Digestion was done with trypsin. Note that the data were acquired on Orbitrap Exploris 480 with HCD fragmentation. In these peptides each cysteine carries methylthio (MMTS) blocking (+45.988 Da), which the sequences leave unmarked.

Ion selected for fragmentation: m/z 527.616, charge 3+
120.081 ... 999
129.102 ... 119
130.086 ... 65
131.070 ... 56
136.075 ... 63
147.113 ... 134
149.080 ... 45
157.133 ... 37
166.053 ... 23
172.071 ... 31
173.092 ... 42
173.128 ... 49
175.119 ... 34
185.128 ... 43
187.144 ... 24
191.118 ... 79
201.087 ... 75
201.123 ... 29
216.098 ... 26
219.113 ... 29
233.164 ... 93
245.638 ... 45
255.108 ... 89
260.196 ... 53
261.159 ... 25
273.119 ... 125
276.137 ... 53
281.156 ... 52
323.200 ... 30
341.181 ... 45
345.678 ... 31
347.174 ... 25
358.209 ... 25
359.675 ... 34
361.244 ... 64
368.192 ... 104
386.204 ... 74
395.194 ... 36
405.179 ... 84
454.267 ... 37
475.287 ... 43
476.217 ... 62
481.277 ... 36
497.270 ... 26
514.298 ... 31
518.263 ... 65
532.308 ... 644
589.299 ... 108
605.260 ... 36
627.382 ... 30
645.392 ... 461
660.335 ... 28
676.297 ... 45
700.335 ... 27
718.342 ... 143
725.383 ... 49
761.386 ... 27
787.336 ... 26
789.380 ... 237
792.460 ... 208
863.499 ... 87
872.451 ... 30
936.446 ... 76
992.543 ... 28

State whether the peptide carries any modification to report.
Yes; oxidation on M1.

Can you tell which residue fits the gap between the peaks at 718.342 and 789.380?
The residue matching the gap of 71.038 is alanine (A), residue mass 71.037.

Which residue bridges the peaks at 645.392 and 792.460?
The peaks are 147.068 apart, matching phenylalanine (F) with residue mass 147.068.

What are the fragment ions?
120.081 is imm(F); 129.102 is y1-H2O; 130.086 is y1-NH3; 147.113 is y1; 157.133 is internal IA-CO; 172.071 is internal GN; 173.092 is internal AE-CO; 185.128 is internal IA; 191.118 is internal AF-CO; 201.087 is internal AE; 216.098 is internal NT; 219.113 is internal AF; 233.164 is internal FL-CO; 255.108 is internal GNT-H2O; 260.196 is y2; 261.159 is internal FL; 273.119 is internal GNT; 276.137 is b2; 323.200 is y6++; 341.181 is b3-CH4SO; 359.675 is b6++; 361.244 is y3; 386.204 is internal LGNT; 395.194 is b7++; 405.179 is b3; 454.267 is b4-CH4SO; 475.287 is y4; 514.298 is y5-H2O; 518.263 is b4; 532.308 is y5; 589.299 is b5; 627.382 is y6-H2O; 645.392 is y6; 700.335 is b6-H2O; 718.342 is b6; 725.383 is b7-CH4SO; 761.386 is a7; 789.380 is b7; 792.460 is y7; 863.499 is y8; 872.451 is b8-CH4SO; 936.446 is b8; 992.543 is y9

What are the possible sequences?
{"M(+15.99)KEIAEAFLGNTIK": 0.99}

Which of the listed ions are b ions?
b2, b3, b4, b5, b6, b7 and b8.